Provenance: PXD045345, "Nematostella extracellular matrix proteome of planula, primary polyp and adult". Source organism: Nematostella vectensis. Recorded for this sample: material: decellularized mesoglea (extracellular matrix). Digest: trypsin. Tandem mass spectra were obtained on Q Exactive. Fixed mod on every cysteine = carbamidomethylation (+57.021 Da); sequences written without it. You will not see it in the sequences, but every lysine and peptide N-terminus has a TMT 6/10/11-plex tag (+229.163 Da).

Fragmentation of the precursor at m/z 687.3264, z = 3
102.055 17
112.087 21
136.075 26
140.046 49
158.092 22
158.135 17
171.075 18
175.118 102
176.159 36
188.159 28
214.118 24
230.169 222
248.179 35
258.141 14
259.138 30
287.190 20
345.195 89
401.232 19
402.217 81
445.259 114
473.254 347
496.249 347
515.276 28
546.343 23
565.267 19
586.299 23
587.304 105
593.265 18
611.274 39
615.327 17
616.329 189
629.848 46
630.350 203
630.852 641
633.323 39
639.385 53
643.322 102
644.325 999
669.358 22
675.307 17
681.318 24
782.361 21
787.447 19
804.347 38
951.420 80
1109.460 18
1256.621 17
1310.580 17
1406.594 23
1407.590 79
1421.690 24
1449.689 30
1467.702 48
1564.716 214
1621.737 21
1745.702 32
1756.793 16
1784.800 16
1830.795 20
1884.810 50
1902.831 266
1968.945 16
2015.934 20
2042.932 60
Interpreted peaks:
m/z 175.12: y1
m/z 496.25: y4
m/z 611.27: y5
m/z 1256.62: y8
m/z 287.19: b1
m/z 401.23: b2
m/z 515.28: b3
m/z 675.31: b4
m/z 804.35: b5
m/z 1449.69: b8
m/z 1564.72: b9
m/z 1621.74: b10
m/z 1784.80: b11
m/z 158.09: y1-NH3
m/z 259.14: y2-NH3
m/z 593.27: y5-H2O
m/z 1421.69: a8
m/z 681.32: precursor-H2O^3
m/z 102.06: imm(E)
m/z 112.09: imm(R-NH3)
m/z 136.08: imm(Y)
m/z 230.17: cleaved tag
Proposed sequence: GNNCEQCKDGYTR (0.99)
Formula: C77[13C]8H136N24[15N]2O29S2
Monoisotopic mass: 2058.9617 Da
Precursor mass error: -2.1 ppm
Bond coverage: 10 of 12
Observed mass: 2058.957 Da
Order taken from the database: Q6-K8